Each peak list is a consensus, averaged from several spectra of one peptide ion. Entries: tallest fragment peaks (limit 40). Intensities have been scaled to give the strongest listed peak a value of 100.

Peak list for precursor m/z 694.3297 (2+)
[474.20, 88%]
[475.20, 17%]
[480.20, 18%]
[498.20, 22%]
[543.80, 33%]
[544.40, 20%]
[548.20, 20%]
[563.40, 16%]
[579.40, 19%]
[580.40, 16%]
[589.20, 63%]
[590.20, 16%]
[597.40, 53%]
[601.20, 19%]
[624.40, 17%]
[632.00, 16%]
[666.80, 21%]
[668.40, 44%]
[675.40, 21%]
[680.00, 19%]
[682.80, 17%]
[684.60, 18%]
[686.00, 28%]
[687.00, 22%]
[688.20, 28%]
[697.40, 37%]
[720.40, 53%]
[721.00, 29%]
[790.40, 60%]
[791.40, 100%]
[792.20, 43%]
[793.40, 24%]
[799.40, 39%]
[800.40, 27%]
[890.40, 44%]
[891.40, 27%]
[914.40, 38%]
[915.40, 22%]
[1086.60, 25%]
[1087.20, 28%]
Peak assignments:
474.20	y4
589.20	y5
720.40	y6
791.40	y7
890.40	y8
1086.60	y10
543.80	y10^2
601.20	y11^2
498.20	b5
597.40	b6
668.40	b7
799.40	b8
914.40	b9
480.20	b5-H2O
579.40	b6-H2O
475.20	y4 M+1
590.20	y5 M+1
891.40	y8 M+1
915.40	b9 M+1
Best candidate: VSDPVVAMDPSDR 99%
Modifications: none
Chemical formula: C57H94N16O22S
Calculated mass: 1386.6449 Da
Matched intensity: 58%
Cleavages seen: 7 of 12
Order taken from the database: V1-S2, P4-V5, P10-R13

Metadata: Sample from Danio rerio. The data were collected using CID fragmentation. MS2 resolution: low (0.5 m/z tolerance).